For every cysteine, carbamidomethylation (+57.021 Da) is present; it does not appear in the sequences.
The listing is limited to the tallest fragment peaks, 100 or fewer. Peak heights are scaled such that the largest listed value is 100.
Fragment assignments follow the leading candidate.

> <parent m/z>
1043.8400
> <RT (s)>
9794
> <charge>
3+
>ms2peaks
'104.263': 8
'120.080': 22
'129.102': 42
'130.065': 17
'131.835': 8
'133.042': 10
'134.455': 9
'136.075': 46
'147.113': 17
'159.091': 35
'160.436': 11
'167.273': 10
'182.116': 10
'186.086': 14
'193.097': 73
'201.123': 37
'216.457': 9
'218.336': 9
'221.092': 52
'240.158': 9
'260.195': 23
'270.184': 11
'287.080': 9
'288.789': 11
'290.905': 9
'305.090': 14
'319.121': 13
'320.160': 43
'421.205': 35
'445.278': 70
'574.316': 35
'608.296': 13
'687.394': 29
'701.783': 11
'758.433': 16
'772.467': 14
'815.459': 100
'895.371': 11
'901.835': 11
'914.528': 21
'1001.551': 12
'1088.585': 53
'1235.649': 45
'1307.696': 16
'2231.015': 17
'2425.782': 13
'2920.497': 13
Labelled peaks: y1 (147.113) | y2 (260.195) | y4 (445.278) | y5 (574.316) | y6 (687.394) | y7 (758.433) | y8 (815.459) | y9 (914.528) | y10 (1001.551) | y11 (1088.585) | y12 (1235.649) | b2 (221.092) | b3 (320.160) | b4 (421.205) | y1-H2O (129.102) | a2 (193.097) | int. QG (186.086) | int. VT (201.123) | int. CGS-H2O (287.080) | int. CGS (305.090) | F immonium (120.080) | C(cam) immonium (133.042) | Y immonium (136.075) | W immonium (159.091)
Leading candidate: GYVTPVKNQGQCGSCWAFSSVGALEGQLK isolated at M+1
Confidence in the match: 90%
Elemental formula: C136H210N38O43S2 | Monoisotopic mass: 3127.4855 Da | Matched intensity: 77% | Bonds covered: 14 of 28 | Observed mass: 3128.498 Da (M+1 peak) | Order taken from the database: G1-Y2, P5-A17, G26-Q27

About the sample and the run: The sample material stems from Homo sapiens. Digestion was done with trypsin. Fragmentation mode: HCD.